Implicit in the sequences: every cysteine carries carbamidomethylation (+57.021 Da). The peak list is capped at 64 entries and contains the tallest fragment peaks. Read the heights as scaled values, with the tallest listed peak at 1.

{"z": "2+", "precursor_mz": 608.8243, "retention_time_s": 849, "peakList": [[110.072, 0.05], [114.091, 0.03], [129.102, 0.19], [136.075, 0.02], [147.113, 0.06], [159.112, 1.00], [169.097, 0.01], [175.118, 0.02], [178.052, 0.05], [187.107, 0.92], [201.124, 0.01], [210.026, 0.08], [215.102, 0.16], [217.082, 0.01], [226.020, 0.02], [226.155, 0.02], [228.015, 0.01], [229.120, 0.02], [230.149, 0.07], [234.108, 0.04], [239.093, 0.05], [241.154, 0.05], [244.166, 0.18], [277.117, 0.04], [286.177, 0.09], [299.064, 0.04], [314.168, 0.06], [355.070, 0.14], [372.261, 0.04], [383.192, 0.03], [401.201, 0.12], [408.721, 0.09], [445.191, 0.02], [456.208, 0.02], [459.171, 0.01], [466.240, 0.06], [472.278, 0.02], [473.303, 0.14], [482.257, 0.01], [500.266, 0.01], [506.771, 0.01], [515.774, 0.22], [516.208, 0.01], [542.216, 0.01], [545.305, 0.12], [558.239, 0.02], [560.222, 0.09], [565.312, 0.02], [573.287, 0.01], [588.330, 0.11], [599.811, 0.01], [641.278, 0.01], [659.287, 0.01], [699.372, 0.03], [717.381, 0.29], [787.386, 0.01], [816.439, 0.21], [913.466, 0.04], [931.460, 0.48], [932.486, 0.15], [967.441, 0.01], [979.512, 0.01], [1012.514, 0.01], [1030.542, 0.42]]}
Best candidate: SVVDVEDTKPK (99%)
PTMs: none | Monoisotopic mass: 1215.6347 Da | Mass error: -0.5 ppm | Cleavages seen: 10 of 10 | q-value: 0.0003 | From protein: SpoIVD-associated factor A (safA, O32062) | Residues: 82-92 | Measured neutral mass: 1215.634 Da
Marked peaks: 159.112: a2, 187.107: b2, 931.460: y8, 1030.542: y9, 717.381: y6, 515.774: y9²⁺, 816.439: y7, 129.102: y1-H2O, 244.166: y2, 215.102: internal VD, 473.303: y4, 401.201: b4, 588.330: y5, 408.721: y7²⁺, 286.177: b3, 230.149: internal TK, 466.240: y8²⁺, 314.168: internal VVD, 147.113: y1, 913.466: y8-H2O, 372.261: y3, 383.192: b4-H2O, 699.372: y6-H2O, 226.155: y2-H2O, 565.312: y10²⁺, 472.278: a5, 445.191: internal VEDT, 229.120: internal VE, 500.266: b5, 1012.514: y9-H2O, 482.257: b5-H2O, 459.171: internal DVED, 217.082: internal DT, 599.811: p-H2O²⁺, 506.771: y9-H2O²⁺, 201.124: internal VE-CO, 169.097: b2-H2O

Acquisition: The analysed material came from Bacillus subtilis. Sample conditions: strain: NCIB3610. Cleaved with trypsin. The experiment used Q Exactive as its mass spectrometer.